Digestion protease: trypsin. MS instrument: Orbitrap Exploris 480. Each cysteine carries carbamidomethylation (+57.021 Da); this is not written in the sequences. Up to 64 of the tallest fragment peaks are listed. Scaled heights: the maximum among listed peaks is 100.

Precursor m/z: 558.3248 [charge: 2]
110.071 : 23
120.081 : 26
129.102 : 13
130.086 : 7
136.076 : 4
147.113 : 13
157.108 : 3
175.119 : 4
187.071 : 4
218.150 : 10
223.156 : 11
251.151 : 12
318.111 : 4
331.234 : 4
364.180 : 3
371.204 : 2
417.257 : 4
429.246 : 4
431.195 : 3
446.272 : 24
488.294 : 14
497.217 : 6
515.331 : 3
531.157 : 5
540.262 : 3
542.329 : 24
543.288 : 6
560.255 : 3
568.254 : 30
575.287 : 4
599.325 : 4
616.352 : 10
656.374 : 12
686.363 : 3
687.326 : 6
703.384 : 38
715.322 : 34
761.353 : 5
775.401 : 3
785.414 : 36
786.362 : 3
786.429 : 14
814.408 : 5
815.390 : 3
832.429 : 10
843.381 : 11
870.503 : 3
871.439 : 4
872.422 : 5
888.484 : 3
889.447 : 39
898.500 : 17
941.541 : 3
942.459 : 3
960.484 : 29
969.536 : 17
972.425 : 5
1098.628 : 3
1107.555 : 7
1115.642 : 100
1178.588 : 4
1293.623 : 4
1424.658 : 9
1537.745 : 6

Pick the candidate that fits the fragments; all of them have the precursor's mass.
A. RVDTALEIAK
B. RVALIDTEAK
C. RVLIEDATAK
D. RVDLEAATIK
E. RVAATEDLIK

A fits best. The matched b and y ions number 9 for A, 4 for B, 4 for C, 3 for D and 2 for E.

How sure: almost certain, 99%
Matched peaks: 129.102 [y1-H2O], 130.086 [y1-NH3], 147.113 [y1], 218.150 [y2], 331.234 [y3], 371.204 [b3], 543.288 [b5], 656.374 [b6], 785.414 [b7], 870.503 [a8], 898.500 [b8], 941.541 [a9], 969.536 [b9], 1115.642 [prec]